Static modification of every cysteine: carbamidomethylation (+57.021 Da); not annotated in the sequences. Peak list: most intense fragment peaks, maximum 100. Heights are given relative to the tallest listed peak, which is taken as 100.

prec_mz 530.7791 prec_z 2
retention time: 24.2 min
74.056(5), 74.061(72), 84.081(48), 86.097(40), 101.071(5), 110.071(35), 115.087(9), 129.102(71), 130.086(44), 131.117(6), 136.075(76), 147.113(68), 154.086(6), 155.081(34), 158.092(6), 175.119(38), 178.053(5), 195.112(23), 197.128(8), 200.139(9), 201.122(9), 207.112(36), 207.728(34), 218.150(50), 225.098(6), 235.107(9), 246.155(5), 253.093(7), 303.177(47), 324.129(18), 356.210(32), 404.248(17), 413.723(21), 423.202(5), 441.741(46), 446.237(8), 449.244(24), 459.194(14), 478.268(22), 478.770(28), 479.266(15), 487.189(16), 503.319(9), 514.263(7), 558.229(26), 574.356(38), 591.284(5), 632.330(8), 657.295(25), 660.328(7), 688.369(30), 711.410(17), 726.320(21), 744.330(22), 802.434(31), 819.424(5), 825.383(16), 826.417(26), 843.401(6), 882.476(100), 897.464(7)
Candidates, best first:
1) YADHAVSVAK 90%
Modified residues: none
Formula: C47H73N13O15
Calculated mass: 1059.5349 Da
Error: +8.2 ppm
Explained intensity: 54%
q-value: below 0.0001
Neutral mass: 1059.544 Da
Fragment annotation: y(1) 147.113; y(2) 218.150; y(4) 404.248; y(5) 503.319; y(6) 574.356; y(7) 711.410; y(7)²⁺ 356.210; y(8)²⁺ 413.723; y(9) 897.464; y(9)²⁺ 449.244; b(2) 235.107; b(4) 487.189; b(5) 558.229; b(6) 657.295; b(7) 744.330; b(8) 843.401; y(1)-H2O 129.102; y(1)-NH3 130.086; y(2)-H2O 200.139; y(2)-NH3 201.122; b(7)-H2O 726.320; b(8)-H2O 825.383; a(2) 207.112; a(4) 459.194; int DH-CO 225.098; int DH 253.093; int ADH 324.129; K-NH3 immonium 84.081; H immonium 110.071; Y immonium 136.075

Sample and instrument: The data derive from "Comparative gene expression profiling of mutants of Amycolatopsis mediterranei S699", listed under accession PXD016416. Sample source (organism): Amycolatopsis mediterranei S699. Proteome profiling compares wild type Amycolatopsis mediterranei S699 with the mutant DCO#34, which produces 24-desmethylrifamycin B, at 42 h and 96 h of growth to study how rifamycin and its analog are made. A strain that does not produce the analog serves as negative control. Conditions of this sample: material: cells. Peptides were produced with trypsin as the protease. Instrument used: Q Exactive.